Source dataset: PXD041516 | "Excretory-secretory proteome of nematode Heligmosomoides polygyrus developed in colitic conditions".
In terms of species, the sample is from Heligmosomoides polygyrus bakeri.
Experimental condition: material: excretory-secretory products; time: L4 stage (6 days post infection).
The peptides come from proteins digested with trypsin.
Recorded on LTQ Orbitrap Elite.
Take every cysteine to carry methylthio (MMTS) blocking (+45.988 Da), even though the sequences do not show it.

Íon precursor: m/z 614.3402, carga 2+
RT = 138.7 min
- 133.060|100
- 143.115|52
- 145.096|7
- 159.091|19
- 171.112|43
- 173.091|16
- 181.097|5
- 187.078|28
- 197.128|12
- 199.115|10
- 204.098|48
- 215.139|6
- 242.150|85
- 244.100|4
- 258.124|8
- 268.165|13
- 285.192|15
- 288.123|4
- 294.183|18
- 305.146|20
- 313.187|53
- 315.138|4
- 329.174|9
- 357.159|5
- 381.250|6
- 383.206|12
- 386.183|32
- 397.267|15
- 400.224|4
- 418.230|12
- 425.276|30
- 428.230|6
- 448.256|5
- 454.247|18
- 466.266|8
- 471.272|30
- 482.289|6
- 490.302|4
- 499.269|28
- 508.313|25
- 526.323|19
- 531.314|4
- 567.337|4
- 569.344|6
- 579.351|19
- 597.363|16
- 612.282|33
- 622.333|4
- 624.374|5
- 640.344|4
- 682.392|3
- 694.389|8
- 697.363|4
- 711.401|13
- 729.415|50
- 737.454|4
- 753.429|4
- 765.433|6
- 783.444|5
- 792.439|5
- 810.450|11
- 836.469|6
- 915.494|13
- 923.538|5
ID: GIAAWPTLLTAN (prob. 99%)
Explained intensity: 68%
Bond coverage: 9 of 11
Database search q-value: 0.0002
Order not fixed by the main ion series: G1-I2, P6-T7
Fragment ions: y1 = 133.06; a2 = 143.12; TA-CO internal = 145.10; W immonium = 159.09; b2 = 171.11; TA internal = 173.09; TL-H2O internal = 197.13; y2 = 204.10; TL internal = 215.14; b3 = 242.15; AW internal = 258.12; a4 = 285.19; y3-NH3 = 288.12; y3 = 305.15; b4 = 313.19; y4 = 418.23; PTLL internal = 425.28; a5 = 471.27; b5 = 499.27; PTLLT internal = 526.32; y5 = 531.31; PTLLTA internal = 597.36; b7 = 697.36; y7-H2O = 711.40; y7 = 729.42; b8-H2O = 792.44; b8 = 810.45; y8 = 915.49; b9 = 923.54